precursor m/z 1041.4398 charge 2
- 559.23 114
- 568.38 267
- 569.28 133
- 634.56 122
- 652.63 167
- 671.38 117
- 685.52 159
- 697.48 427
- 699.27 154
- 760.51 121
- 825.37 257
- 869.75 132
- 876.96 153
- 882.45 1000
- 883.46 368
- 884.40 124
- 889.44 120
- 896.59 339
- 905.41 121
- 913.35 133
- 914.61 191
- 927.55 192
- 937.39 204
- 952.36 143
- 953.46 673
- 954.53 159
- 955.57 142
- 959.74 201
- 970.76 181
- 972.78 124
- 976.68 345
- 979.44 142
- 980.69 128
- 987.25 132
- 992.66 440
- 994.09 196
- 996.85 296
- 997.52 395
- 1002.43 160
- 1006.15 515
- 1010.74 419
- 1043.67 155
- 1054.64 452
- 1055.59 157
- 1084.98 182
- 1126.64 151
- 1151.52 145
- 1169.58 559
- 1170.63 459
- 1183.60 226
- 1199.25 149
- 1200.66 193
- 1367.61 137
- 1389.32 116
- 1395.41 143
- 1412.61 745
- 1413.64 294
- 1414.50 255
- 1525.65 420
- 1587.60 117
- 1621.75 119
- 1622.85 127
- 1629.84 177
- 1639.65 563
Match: EVTLNLY(+79.97)DTAGQEDYDR 0.99
Theoretical neutral mass: 2080.8627 Da | Error: +1.1 ppm | Cleavages seen: 13 of 16 | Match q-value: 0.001 | Source protein: Rho-related GTP-binding protein RhoF (RHOF, Q9HBH0) | Observed mass: 2080.865 Da | Stretches of unproven order: E1-V2, Y15-R17
Peaks accounted for: y7 at 882.45; y11 at 1412.61; y8 at 953.46; y13 at 1639.65; y10 at 1169.58; y10+i at 1170.63; y9 at 1054.64; y5 at 697.48; y12 at 1525.65; y7+i at 883.46; y11+i at 1413.64; y4 at 568.38; y6 at 825.37; b10-NH3 at 1183.60; b10 at 1200.66; y15^2 at 927.55; b14 at 1629.84; y8+i at 954.53; y9+i at 1055.59; y14^2 at 876.96; y10-H2O at 1151.52; b12-H2O at 1367.61; y4+i at 569.28; y13-H2O+i at 1622.85; y13-H2O at 1621.75

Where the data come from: Sample species: Homo sapiens. Sample details: strain: HEK293 SHP2 knockout; material: cells; genotype: wild-type SHP2; treatment: EGF; extract: global, PT66 phosphotyrosine antibody and PolyMAC enrichment. The proteins had been digested by trypsin. Spectra were recorded on LTQ Orbitrap Velos using CID fragmentation. Low-resolution MS/MS; allow 0.5 m/z on fragment masses.